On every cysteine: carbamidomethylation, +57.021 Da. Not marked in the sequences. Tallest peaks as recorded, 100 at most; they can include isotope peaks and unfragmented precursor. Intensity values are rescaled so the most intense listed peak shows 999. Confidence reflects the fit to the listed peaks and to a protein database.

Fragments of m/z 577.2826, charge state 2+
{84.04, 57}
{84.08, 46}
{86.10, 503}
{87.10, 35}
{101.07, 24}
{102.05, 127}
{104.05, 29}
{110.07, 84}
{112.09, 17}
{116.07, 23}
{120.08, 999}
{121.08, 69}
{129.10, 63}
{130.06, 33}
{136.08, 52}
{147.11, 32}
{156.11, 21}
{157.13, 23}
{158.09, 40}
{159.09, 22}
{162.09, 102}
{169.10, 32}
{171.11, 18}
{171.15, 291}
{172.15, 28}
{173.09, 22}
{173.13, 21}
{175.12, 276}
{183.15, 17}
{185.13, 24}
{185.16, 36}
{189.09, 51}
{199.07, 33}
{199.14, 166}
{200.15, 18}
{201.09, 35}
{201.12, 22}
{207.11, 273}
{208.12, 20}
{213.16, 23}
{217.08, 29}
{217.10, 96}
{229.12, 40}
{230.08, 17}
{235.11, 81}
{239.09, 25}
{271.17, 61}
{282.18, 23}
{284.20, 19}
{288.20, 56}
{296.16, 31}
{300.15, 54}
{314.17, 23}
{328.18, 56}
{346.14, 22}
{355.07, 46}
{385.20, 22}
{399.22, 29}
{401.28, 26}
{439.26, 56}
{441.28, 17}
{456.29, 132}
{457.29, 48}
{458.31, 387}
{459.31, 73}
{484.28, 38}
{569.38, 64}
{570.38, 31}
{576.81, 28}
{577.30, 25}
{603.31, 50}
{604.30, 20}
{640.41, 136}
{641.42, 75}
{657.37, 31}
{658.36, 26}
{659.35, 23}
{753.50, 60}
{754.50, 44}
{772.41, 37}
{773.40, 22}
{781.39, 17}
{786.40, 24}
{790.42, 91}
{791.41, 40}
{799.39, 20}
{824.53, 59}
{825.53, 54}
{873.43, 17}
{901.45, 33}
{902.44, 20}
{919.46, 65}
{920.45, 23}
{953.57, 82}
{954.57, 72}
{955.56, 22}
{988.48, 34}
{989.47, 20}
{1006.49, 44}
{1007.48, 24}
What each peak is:
175.12	y1
288.20	y2
401.28	y3
458.31	y4
790.42	y7
919.46	y8
1006.49	y9
235.11	b2
158.09	y1-NH3
271.17	y2-NH3
441.28	y4-NH3
659.35	y5-NH3
901.45	y8-H2O
988.48	y9-H2O
217.10	b2-H2O
346.14	b3-H2O
207.11	a2
171.11	int. GI
189.09	int. SE-CO
199.07	int. SE-H2O
217.08	int. SE
284.20	int. GII
84.04	Imm-E-H2O
86.10	Imm-L/I
102.05	Imm-E
112.09	Imm-R-NH3
120.08	Imm-F
159.09	Imm-W
87.10	Imm-L/I isotope
121.08	Imm-F isotope
208.12	a2 isotope
459.31	y4 isotope
791.41	y7 isotope
989.47	y9-H2O isotope
Putative peptide: FSEGGW[Dioxidation]GIIR
Probability: 90%
Modified residues: dioxidation on W6; Error: -5.0 ppm; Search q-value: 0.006; Source protein: Plastocyanin-like domain-containing protein (NITMOv2_3660, A0A0K2GHG0); Protein positions: 1183-1192

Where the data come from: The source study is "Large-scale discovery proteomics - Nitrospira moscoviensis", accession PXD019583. Taxonomy: Nitrospira moscoviensis. The sample: run type: fraction series; strain: M-1; genome: NZ_CP011801.1; material: cells; medium: NOB mineral salts medium with nitrite; setting: membrane bioreactor, steady state; extract: soluble protein fraction, high pH reversed-phase fractionated; fraction: high pH fraction 6. Proteolysis: trypsin. Spectrometer: Q Exactive.